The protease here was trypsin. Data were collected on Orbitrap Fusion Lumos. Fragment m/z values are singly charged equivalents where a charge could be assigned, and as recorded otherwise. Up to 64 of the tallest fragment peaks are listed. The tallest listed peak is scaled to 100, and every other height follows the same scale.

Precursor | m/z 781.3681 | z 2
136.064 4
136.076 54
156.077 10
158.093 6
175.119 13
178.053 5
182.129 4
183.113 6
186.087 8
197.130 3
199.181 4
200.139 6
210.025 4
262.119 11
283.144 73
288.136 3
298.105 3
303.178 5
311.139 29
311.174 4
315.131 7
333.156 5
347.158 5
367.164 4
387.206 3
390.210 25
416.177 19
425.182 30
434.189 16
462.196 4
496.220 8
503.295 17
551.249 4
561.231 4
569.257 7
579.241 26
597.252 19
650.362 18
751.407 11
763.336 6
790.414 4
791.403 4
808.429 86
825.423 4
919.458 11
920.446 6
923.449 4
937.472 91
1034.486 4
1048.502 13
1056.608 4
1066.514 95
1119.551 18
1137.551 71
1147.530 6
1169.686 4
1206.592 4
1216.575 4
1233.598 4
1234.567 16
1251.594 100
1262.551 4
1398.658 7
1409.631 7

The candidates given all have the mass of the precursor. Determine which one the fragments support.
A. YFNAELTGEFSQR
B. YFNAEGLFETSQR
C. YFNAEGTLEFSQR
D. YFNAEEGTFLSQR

D

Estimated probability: 99%
Assigned peaks: 136.076 -> immonium Y, 158.093 -> y1-NH3, 175.119 -> y1, 186.087 -> internal NA, 262.119 -> internal FN, 283.144 -> a2, 303.178 -> y2, 311.139 -> b2, 315.131 -> internal NAE, 333.156 -> internal FNA, 390.210 -> y3, 425.182 -> b3, 462.196 -> internal FNAE, 496.220 -> b4, 503.295 -> y4, 650.362 -> y5, 751.407 -> y6, 790.414 -> y7-H2O, 791.403 -> y7-NH3, 808.429 -> y7, 919.458 -> y8-H2O, 920.446 -> y8-NH3, 937.472 -> y8, 1048.502 -> y9-H2O, 1066.514 -> y9, 1119.551 -> y10-H2O, 1137.551 -> y10, 1234.567 -> y11-NH3, 1251.594 -> y11, 1398.658 -> y12